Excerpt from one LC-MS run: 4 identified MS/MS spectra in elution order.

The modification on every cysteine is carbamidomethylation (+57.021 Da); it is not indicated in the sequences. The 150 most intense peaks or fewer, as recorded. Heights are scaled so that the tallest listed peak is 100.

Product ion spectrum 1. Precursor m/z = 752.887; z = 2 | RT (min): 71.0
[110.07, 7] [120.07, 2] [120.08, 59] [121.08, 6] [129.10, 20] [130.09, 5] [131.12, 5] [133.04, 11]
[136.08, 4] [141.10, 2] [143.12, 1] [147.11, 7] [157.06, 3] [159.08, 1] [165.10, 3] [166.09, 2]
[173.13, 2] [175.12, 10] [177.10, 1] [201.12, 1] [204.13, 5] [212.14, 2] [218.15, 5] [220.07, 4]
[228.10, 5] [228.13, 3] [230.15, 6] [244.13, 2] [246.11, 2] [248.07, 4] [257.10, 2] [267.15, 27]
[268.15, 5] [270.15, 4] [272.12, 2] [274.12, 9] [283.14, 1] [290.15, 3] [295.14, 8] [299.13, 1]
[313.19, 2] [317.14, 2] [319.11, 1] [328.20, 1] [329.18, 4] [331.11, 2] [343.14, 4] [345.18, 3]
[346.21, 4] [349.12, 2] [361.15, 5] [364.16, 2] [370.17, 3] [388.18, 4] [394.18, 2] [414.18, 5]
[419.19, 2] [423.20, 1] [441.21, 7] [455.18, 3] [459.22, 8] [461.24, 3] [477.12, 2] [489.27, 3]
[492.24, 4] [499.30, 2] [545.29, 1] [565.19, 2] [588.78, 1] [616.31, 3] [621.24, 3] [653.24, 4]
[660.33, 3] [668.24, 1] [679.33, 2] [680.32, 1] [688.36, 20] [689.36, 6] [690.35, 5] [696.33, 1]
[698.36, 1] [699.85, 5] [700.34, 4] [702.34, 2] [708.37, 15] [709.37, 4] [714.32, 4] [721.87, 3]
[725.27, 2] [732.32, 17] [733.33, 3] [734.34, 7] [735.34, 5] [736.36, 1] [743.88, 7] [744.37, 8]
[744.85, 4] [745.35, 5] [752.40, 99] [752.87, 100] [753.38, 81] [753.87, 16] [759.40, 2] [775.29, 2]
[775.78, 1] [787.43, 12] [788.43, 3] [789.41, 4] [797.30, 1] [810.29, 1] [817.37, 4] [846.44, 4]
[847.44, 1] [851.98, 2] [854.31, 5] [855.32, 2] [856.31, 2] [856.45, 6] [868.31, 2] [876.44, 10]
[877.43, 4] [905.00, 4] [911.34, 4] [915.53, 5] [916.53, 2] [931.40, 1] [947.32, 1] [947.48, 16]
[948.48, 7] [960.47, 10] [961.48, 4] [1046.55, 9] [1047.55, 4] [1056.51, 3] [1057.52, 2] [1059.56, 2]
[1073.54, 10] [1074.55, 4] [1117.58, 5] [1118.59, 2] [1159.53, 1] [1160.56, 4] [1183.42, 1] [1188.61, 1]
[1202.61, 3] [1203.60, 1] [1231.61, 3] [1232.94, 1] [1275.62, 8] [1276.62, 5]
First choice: SSAAAAVASTPVSSNGK
How sure: high, 99%
Residues the ladder does not order: S1-A3, P11-V12, S13-N15
Peak identities: 147.11 -> y1; 204.13 -> y2; 492.24 -> y5; 688.36 -> y7; 789.41 -> y8; 876.44 -> y9; 947.48 -> y10; 1046.55 -> y11; 1117.58 -> y12; 1188.61 -> y13; 246.11 -> b3; 317.14 -> b4; 388.18 -> b5; 459.22 -> b6; 129.10 -> y1-H2O; 130.09 -> y1-NH3; 157.06 -> b2-H2O; 228.10 -> b3-H2O; 299.13 -> b4-H2O; 370.17 -> b5-H2O; 441.21 -> b6-H2O; 743.88 -> prec-H2O²⁺; 744.37 -> prec-NH3²⁺; 313.19 -> int. AAAV; 329.18 -> int. AVAS; 689.36 -> y7 M+1; 948.48 -> y10 M+1; 1047.55 -> y11 M+1; 1118.59 -> y12 M+1

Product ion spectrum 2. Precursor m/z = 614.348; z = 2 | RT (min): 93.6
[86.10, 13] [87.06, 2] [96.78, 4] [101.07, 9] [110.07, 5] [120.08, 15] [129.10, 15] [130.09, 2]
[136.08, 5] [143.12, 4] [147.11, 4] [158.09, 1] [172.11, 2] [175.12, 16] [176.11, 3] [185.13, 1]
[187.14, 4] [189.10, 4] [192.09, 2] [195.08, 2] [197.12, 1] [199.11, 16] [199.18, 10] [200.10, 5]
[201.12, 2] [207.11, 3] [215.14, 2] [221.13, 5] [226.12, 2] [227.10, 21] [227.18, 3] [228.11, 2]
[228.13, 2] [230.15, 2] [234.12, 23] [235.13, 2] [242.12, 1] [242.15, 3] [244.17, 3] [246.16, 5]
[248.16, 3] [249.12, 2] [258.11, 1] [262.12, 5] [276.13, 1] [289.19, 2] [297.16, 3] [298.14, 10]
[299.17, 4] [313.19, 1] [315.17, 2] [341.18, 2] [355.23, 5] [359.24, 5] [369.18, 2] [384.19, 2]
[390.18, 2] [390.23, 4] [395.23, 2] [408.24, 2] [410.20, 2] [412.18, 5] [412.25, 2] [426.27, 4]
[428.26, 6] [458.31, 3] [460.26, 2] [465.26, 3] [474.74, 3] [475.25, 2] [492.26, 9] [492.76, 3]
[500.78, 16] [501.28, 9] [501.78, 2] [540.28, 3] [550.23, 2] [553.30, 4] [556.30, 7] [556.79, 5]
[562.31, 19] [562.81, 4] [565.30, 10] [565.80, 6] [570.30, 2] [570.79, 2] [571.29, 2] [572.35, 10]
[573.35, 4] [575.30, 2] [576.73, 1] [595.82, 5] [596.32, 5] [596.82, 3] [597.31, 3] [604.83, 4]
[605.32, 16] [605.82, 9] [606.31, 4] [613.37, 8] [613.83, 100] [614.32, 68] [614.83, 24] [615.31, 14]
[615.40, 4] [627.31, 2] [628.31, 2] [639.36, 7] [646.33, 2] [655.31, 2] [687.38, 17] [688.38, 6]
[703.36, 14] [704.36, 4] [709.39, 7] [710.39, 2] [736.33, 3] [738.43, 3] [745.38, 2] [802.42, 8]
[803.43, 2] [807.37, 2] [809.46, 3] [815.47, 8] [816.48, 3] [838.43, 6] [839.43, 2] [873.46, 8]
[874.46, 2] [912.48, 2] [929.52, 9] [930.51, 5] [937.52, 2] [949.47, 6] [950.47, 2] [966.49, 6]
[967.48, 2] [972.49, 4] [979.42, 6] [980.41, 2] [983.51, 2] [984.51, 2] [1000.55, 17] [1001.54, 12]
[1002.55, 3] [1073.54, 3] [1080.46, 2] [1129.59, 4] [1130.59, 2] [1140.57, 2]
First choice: LIQAVGAM[+15.9949]PGVR
How sure: high, 99%
Residues the ladder does not order: P9-V11
Peak identities: 175.12 -> y1; 428.26 -> y4; 575.30 -> y5; 646.33 -> y6; 703.36 -> y7; 802.42 -> y8; 873.46 -> y9; 227.18 -> b2; 355.23 -> b3; 426.27 -> b4; 158.09 -> y1-NH3; 639.36 -> y7-CH4SO; 738.43 -> y8-CH4SO; 809.46 -> y9-CH4SO; 937.52 -> y10-CH4SO; 199.18 -> a2; 86.10 -> imm(L/I); 101.07 -> imm(Q); 704.36 -> y7 M+1; 874.46 -> y9 M+1

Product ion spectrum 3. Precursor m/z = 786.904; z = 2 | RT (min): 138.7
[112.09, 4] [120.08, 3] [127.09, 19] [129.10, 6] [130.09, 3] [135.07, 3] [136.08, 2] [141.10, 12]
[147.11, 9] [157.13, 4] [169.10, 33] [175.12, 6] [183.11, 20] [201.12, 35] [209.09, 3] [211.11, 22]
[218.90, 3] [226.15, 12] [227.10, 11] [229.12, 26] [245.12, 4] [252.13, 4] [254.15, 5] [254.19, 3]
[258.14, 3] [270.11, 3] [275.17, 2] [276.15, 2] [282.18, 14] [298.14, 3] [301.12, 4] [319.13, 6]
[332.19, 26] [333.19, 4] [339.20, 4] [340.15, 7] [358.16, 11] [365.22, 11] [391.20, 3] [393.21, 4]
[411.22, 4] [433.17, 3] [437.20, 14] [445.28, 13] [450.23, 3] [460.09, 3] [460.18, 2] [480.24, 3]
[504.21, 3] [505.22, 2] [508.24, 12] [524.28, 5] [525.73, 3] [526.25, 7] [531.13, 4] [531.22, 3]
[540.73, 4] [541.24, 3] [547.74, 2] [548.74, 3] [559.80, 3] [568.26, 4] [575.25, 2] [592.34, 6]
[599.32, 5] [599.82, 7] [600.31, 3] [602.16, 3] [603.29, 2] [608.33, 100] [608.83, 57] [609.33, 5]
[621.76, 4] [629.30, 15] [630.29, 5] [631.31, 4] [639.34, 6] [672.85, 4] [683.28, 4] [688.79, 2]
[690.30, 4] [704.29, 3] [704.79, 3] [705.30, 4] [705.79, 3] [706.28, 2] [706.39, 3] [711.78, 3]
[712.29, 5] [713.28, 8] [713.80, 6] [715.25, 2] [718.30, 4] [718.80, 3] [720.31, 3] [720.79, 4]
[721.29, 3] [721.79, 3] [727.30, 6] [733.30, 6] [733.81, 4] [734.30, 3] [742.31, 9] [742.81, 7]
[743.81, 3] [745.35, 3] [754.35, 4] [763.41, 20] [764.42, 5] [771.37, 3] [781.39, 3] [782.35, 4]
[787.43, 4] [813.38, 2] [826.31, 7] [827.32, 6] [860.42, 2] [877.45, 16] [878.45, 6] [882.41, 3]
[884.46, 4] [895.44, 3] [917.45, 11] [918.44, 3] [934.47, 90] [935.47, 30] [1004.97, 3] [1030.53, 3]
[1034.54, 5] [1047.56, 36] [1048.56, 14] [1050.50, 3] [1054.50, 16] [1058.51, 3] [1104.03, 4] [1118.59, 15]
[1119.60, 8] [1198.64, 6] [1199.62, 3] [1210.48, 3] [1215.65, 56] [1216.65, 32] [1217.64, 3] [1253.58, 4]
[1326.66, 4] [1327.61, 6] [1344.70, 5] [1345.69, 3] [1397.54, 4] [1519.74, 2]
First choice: EVEPALGNGNFLGQK
How sure: high, 99%
Residues the ladder does not order: E1-V2
Peak identities: 147.11 -> y1; 275.17 -> y2; 332.19 -> y3; 445.28 -> y4; 592.34 -> y5; 706.39 -> y6; 763.41 -> y7; 877.45 -> y8; 934.47 -> y9; 1047.56 -> y10; 524.28 -> y10²⁺; 1118.59 -> y11; 559.80 -> y11²⁺; 1215.65 -> y12; 608.33 -> y12²⁺; 1344.70 -> y13; 672.85 -> y13²⁺; 229.12 -> b2; 358.16 -> b3; 526.25 -> b5; 639.34 -> b6; 129.10 -> y1-H2O; 130.09 -> y1-NH3; 258.14 -> y2-NH3; 860.42 -> y8-NH3; 917.45 -> y9-NH3; 1030.53 -> y10-NH3; 599.82 -> y12-NH3²⁺; 211.11 -> b2-H2O; 340.15 -> b3-H2O; 437.20 -> b4-H2O; 508.24 -> b5-H2O; 201.12 -> a2; 141.10 -> int. PA-CO; 169.10 -> int. PA; 209.09 -> int. EP-H2O; 227.10 -> int. EP; 282.18 -> int. PAL; 298.14 -> int. EPA; 339.20 -> int. PALG; 411.22 -> int. EPAL; 120.08 -> imm(F); 608.83 -> y12²⁺ M+1; 609.33 -> y12²⁺ M+2; 878.45 -> y8 M+1; 918.44 -> y9-NH3 M+1; 935.47 -> y9 M+1; 1048.56 -> y10 M+1; 1119.60 -> y11 M+1; 1216.65 -> y12 M+1; 1217.64 -> y12 M+2

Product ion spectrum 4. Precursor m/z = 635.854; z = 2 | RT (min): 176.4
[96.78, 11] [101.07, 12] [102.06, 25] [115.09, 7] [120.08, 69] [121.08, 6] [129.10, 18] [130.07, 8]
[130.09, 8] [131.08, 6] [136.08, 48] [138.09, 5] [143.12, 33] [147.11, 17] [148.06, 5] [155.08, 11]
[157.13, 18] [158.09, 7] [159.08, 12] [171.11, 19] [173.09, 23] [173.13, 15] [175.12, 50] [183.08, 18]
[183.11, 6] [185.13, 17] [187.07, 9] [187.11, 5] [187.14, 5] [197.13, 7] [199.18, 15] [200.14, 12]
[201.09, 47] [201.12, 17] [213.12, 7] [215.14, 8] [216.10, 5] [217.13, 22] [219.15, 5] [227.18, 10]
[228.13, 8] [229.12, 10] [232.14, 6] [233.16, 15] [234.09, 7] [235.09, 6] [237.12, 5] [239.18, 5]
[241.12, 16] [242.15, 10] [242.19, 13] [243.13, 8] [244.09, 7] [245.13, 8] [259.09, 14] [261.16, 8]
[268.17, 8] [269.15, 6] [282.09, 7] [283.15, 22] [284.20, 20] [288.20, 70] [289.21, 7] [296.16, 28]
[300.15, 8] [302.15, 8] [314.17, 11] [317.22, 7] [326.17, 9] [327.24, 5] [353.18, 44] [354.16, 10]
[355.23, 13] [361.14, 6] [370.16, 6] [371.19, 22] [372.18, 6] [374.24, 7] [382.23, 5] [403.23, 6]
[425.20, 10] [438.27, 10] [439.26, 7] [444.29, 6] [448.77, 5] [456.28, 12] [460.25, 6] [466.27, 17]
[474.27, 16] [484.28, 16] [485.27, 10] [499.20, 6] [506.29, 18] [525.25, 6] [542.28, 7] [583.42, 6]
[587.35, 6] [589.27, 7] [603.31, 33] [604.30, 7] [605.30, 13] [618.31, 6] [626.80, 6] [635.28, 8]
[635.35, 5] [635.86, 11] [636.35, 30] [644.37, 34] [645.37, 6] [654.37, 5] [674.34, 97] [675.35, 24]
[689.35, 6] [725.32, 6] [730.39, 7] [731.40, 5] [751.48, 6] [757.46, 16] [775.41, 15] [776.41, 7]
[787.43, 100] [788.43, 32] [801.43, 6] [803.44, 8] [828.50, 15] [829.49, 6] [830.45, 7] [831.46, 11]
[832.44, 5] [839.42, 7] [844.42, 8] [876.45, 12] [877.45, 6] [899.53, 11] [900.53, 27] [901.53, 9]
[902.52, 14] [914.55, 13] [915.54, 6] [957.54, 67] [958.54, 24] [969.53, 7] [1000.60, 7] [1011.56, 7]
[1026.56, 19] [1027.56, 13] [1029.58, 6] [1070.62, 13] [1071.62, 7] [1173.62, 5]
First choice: EALGLLAEADLR
How sure: high, 99%
Residues the ladder does not order: E1-A2
Peak identities: 175.12 -> y1; 288.20 -> y2; 403.23 -> y3; 474.27 -> y4; 603.31 -> y5; 674.34 -> y6; 787.43 -> y7; 900.53 -> y8; 957.54 -> y9; 1070.62 -> y10; 201.09 -> b2; 314.17 -> b3; 371.19 -> b4; 484.28 -> b5; 158.09 -> y1-NH3; 183.08 -> b2-H2O; 296.16 -> b3-H2O; 353.18 -> b4-H2O; 466.27 -> b5-H2O; 102.06 -> a1; 173.09 -> a2; 456.28 -> a5; 635.86 -> prec²⁺; 143.12 -> int. LG-CO; 157.13 -> int. AL-CO; 159.08 -> int. AD-CO; 171.11 -> int. LG; 185.13 -> int. AL; 187.07 -> int. AD; 199.18 -> int. LL-CO; 201.12 -> int. DL-CO; 227.18 -> int. LL; 229.12 -> int. DL; 242.15 -> int. ALG; 284.20 -> int. LGL; 300.15 -> int. ADL; 355.23 -> int. ALGL; 289.21 -> y2 M+1; 675.35 -> y6 M+1; 788.43 -> y7 M+1; 901.53 -> y8 M+1; 958.54 -> y9 M+1; 1071.62 -> y10 M+1

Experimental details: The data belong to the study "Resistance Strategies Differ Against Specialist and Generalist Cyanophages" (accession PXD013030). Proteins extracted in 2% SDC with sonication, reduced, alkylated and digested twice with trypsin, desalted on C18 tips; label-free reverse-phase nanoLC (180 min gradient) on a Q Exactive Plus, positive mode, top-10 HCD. Peptides were generated by digestion with trypsin. Tandem mass spectra were obtained by HCD.